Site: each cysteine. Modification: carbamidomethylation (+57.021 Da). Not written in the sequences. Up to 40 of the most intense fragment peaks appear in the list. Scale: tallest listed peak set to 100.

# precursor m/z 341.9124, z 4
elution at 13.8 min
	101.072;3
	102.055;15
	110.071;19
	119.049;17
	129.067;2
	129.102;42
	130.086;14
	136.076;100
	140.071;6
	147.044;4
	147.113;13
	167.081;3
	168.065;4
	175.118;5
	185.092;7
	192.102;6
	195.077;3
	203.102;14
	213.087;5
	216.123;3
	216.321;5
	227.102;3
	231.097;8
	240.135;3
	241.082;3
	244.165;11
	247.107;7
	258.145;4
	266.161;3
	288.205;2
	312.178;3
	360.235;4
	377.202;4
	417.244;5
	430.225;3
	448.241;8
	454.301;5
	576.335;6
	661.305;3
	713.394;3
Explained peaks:
y1 +K: 147.11
y3 +TE: 377.20
y4 +A: 448.24
y5 +K: 576.34
y6 +H: 713.39
y1-H2O: 129.10
y1-NH3: 130.09
y2-H2O: 258.15
y4-H2O: 430.23
b2-H2O: 247.11
int. TE-CO: 203.10
int. TE-H2O: 213.09
int. TE: 231.10
int. HK: 266.16
imm(E): 102.06
imm(H): 110.07
imm(Y): 136.08
Sequence: YTEEEHKATEK
Probability correct: 99%
Mods: none
Molecular formula: C58H89N15O23
Calculated monoisotopic mass: 1363.6256 Da
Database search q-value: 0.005
Protein: GTPase IMAP family member 4 (GIMAP4, Q9NUV9)

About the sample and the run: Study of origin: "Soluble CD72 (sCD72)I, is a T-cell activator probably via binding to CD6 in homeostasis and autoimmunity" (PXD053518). The biological source of the sample is Homo sapiens. The sample: material: activated CD4+ T cells; clinical group: healthy; extract: anti-V5 immunoprecipitation, in-gel tryptic digest. Proteins were subjected to digestion with trypsin. The measurements used Q Exactive HF as the mass spectrometer and HCD for fragmentation.